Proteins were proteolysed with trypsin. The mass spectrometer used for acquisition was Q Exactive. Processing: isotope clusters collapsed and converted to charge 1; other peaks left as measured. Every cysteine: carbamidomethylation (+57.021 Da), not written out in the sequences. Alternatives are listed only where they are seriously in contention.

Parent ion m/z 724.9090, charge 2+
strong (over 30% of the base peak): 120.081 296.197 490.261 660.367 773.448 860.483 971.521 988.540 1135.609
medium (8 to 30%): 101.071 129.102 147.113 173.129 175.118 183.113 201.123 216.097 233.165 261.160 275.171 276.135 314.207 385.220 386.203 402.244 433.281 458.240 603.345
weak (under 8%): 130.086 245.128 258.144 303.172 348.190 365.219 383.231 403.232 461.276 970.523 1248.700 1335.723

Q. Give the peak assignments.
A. y1+ +K (147.113), y2+ +Q (275.171), y3+ +Q (403.232), y4+ +S (490.261), y5+ +L (603.345), y6+ +G (660.367), y7+ +I (773.448), y8+ +S (860.483), y9+ +Q (988.540), y10+ +F (1135.609), y11+ +L (1248.700), y12+ +S (1335.723), b2+ +LS (201.123), b3+ +L (314.207), b4+ +F (461.276), y1-H2O+ (129.102), y1-NH3+ (130.086), y2-NH3+ (258.144), y3-H2O+ (385.220), y3-NH3+ (386.203), y9-H2O+ (970.523), y9-NH3+ (971.521), b2-H2O+ (183.113), b3-H2O+ (296.197), a2+ (173.129), a4+ (433.281), int(QS) (216.097), int(LF-CO) (233.165), int(LF) (261.160), int(FQ) (276.135), int(SLF) (348.190), Q immonium (101.071), F immonium (120.081)

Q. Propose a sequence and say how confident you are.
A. LSLFQSIGLSQQK (confidence 0.99)

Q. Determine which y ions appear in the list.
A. y1, y2, y3, y4, y5, y6, y7, y8, y9, y10, y11 and y12.

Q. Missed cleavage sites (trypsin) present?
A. Zero missed sites.